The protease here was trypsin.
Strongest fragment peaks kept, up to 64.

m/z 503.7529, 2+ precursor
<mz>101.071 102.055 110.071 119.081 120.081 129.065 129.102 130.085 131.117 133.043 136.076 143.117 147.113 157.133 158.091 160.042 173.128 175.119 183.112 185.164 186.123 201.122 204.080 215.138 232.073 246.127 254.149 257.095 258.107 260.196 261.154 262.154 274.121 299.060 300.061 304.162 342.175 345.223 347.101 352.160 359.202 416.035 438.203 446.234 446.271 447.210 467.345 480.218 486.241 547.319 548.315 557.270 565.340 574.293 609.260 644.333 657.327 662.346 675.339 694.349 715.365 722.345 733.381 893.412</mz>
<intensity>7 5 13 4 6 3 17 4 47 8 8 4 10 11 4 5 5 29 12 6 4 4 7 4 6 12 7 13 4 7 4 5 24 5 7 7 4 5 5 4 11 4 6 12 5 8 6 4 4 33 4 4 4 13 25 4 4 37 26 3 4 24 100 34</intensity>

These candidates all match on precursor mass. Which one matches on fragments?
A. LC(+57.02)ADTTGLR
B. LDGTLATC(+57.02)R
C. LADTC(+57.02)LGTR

Final answer: A, LC(+57.02)ADTTGLR. Matches among the b and y ions: 9 for A, 3 for B and 4 for C.

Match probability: 99%
Annotated peaks:
- 175.119: y1
- 345.223: y3
- 446.271: y4
- 547.319: y5
- 662.346: y6
- 733.381: y7
- 893.412: y8
- 447.210: y8++
- 274.121: b2
- 158.091: y1-NH3
- 644.333: y6-H2O
- 715.365: y7-H2O
- 438.203: y8-H2O++
- 246.127: a2
- 204.080: int(C(+57.02)A-CO)
- 232.073: int(C(+57.02)A)
- 347.101: int(C(+57.02)AD)
- 133.043: C(cam) immonium
- 548.315: y5 13C